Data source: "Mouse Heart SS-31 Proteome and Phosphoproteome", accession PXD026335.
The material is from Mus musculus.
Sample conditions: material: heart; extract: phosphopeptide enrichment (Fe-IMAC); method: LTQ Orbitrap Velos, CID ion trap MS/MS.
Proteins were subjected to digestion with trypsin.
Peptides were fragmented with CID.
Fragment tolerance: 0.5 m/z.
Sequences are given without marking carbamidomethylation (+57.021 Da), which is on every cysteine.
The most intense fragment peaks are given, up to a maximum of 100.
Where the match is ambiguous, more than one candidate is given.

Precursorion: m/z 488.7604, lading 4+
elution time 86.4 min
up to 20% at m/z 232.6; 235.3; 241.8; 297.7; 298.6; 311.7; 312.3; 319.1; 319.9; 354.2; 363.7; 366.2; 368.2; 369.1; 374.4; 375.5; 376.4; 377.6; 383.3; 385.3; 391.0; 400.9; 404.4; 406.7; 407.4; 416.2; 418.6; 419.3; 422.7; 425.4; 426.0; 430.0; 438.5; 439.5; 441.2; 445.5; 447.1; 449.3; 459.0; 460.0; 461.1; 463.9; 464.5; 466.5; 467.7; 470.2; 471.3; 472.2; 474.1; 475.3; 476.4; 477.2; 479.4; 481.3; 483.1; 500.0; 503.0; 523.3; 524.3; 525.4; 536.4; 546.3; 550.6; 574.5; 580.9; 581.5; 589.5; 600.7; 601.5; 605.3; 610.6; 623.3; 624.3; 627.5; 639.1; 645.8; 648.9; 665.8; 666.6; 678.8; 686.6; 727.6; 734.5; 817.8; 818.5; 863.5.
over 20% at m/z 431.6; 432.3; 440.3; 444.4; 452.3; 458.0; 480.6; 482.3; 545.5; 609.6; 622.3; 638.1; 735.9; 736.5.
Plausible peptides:
1. KNS[+79.9663]LVLQWKPPVYSGR 0.99
Formula: C87H139N24O25P; Intensity explained: 46%; Bonds covered: 9 of 15; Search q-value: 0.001; Source protein: Myomesin-1 (Myom1, Q62234); Precursor neutral mass: 1951.012 Da
Fragment matches:
241.8,y4(2+)
319.1,y3
368.2,b6(2+)
425.4,b4-98 or b11-98(3+)
432.3,b7(2+)
444.4,y11(3+)
452.3,y8(2+)
458.0,b11(3+)
464.5,precursor-98(4+)
476.4,b8-98(2+)
482.3,y4
483.1,y4 iso1
523.3,b4
524.3,b5-98
545.5,y9(2+)
609.6,y10(2+)
622.3,b5
623.3,b5 iso1
638.1,b10(2+)
665.8,y11(2+)
735.9,b12(2+)